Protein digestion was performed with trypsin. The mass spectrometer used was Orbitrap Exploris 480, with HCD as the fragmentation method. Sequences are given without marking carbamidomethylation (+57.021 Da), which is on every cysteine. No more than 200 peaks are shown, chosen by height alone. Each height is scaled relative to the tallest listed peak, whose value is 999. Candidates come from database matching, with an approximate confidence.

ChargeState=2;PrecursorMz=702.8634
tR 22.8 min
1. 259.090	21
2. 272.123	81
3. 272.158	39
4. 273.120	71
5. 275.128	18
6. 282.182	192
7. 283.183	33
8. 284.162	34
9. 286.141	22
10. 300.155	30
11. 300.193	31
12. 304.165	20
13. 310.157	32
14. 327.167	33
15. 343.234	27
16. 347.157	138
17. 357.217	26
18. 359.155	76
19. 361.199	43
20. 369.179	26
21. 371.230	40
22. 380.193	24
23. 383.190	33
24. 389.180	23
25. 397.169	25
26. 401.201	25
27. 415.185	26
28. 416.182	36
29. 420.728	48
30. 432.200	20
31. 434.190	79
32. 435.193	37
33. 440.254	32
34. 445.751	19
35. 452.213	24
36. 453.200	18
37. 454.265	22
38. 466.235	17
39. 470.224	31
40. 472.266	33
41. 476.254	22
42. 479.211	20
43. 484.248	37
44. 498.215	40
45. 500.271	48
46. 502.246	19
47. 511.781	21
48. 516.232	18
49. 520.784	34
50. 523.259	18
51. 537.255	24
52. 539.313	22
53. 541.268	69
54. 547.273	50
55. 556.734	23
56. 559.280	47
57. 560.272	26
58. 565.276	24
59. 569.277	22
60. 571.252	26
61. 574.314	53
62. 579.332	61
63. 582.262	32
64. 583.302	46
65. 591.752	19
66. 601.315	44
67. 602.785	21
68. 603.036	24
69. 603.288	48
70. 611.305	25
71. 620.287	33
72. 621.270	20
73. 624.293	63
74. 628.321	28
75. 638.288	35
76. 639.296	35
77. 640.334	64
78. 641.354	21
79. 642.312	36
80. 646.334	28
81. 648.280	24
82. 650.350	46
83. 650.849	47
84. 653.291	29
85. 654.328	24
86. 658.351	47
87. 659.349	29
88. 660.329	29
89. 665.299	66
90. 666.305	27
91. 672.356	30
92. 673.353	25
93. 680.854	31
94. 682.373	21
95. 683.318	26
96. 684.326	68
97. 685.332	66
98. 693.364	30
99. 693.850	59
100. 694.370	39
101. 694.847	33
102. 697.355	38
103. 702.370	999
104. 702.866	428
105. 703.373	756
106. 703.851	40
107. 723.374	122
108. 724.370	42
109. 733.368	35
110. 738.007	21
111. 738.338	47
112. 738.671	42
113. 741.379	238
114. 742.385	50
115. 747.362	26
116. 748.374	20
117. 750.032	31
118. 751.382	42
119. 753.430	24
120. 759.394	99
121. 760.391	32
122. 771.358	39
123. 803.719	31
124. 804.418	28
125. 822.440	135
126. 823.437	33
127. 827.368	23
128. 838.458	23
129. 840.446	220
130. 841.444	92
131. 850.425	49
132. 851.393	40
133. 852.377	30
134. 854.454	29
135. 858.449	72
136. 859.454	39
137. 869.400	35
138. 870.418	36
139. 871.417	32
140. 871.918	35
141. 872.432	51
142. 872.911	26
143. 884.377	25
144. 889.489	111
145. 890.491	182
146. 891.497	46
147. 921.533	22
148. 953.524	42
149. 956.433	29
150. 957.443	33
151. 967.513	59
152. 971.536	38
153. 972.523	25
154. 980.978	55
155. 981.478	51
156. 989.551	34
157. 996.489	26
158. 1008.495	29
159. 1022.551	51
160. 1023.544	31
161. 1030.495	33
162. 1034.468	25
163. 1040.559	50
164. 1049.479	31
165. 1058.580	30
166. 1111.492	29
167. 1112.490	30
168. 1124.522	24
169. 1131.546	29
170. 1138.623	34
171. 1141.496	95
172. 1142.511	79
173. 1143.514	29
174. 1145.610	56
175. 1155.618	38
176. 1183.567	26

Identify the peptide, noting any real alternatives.
* VTVAETGTVLSVGDG - 0.99

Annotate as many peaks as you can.
y4 at 347.157 | y5 at 434.190 | y6 at 547.273 | y7 at 646.334 | y9 at 804.418 | b3 at 300.193 | b4 at 371.230 | b5 at 500.271 | b6 at 601.315 | b7 at 658.351 | b8 at 759.394 | b9 at 858.449 | b10 at 971.536 | b11 at 1058.580 | y5-H2O at 416.182 | y7-H2O at 628.321 | b3-H2O at 282.182 | b6-H2O at 583.302 | b7-H2O at 640.334 | b8-H2O at 741.379 | b9-H2O at 840.446 | b10-H2O at 953.524 | b11-H2O at 1040.559 | a4 at 343.234 | precursor-H2O++ at 693.850 | precursor++ at 702.866 | int. VGD at 272.123 | int. VAE at 300.155 | int. LSVG at 357.217 | int. AETG at 359.155 | int. TVAE at 401.201 | b3-H2O 13C at 283.183 | y5 13C at 435.193 | b7 13C at 659.349 | b8-H2O 13C at 742.385 | b8 13C at 760.391 | b9-H2O 13C at 841.444 | b9 13C at 859.454